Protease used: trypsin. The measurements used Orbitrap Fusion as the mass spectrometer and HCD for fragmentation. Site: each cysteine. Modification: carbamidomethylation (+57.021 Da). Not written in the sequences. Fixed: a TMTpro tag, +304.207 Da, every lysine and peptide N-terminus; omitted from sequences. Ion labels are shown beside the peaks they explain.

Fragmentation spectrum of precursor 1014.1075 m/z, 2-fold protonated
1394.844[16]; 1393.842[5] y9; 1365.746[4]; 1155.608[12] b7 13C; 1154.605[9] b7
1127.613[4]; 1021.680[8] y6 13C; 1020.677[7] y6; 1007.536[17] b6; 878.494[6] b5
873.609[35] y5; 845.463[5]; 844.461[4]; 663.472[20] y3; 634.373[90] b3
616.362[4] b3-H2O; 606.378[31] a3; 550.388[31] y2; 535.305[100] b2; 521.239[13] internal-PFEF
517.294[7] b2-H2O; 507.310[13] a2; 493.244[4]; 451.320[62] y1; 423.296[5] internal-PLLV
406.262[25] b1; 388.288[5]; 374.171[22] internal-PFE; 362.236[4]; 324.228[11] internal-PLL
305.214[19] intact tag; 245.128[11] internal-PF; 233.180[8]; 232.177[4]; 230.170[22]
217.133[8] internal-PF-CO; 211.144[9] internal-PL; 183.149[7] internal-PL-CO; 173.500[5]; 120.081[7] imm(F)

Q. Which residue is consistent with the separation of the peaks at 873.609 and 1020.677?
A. gap=147.068; residue=phenylalanine (F); residue mass=147.068

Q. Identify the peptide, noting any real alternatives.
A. TEVPFEFPLLVK (99%)

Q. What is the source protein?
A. Vacuolar protein sorting-associated protein 26C (Vps26c, A0A8I6A9V7), residues 89 to 100; it is shared, with other genes numbering 1.

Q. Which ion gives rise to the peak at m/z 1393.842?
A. For m/z 1393.842, the assignment is y9: the last 9 residues (PFEFPLLVK), charge 1+.

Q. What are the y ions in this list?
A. y1, y2, y3, y5, y6 and y9.

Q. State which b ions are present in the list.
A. b1, b2, b3, b5, b6 and b7.